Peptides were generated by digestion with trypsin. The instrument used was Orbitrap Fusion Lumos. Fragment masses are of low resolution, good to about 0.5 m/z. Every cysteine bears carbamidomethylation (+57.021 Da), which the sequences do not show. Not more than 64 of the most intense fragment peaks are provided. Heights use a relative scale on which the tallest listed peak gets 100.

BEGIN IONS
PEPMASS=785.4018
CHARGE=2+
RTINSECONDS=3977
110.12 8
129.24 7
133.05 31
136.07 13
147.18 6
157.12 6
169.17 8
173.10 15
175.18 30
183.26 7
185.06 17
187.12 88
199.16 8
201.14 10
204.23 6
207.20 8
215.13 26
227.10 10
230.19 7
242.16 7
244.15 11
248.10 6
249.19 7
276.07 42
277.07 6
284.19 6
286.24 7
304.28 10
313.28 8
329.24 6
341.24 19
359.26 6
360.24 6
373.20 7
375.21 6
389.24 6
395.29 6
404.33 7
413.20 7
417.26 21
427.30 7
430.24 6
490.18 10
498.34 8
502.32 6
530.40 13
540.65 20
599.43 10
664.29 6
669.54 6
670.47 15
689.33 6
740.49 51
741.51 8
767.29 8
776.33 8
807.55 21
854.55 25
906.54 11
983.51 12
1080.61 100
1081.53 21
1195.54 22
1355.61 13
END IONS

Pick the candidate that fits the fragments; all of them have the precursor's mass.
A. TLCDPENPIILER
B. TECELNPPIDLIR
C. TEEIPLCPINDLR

TLCDPENPIILER, option A. Counting the matched b and y ions gives 15 for A, 2 for B and 3 for C.

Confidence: firm
Peak labels: y1 (175.18), y2 (304.28), y3 (417.26), y4 (530.40), y6 (740.49), y7 (854.55), y8 (983.51), y9 (1080.61), y10 (1195.54), y11 (1355.61), b2 (215.13), b3 (375.21), b4 (490.18), y1-H2O (157.12), y2-H2O (286.24), a2 (187.12), precursor-H2O²⁺ (776.33), y6+i (741.51), y9+i (1081.53)